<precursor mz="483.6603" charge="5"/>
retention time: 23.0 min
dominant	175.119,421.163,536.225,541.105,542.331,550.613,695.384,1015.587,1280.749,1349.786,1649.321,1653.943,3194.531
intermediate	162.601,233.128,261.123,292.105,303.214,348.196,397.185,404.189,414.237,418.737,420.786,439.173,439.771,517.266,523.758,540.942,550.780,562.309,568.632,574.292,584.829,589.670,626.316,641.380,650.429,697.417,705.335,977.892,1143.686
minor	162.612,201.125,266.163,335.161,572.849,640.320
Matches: {"HWDPPQPYIHKHPRPQKPR": "high"}
Modified residues: none
Calculated monoisotopic mass: 2413.2668 Da
Cleavages seen: 9 of 18
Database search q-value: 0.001
Precursor neutral mass: 2413.265 Da
Peptide ends: one end was not made by the enzyme
Order taken from the database: H1-D3, P5-Q6, P7-Y8, P13-P18
Fragment ions:
  175.119 y_1+
  421.163 b_3-H2O+
  439.173 b_3+
  439.771 y_7++
  536.225 b_4+
  697.417 y_11++
  1015.587 y_8+
  1143.686 y_9+
  1280.749 y_10+
  1653.943 y_13+

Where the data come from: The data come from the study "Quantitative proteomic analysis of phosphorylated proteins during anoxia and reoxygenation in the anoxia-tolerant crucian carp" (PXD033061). Source organism: Carassius carassius. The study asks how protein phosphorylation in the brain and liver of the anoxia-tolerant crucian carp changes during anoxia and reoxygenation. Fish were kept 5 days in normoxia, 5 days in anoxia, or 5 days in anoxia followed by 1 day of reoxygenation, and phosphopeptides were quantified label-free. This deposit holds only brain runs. Peptides were generated by digestion with trypsin. Which instrument? Q Exactive.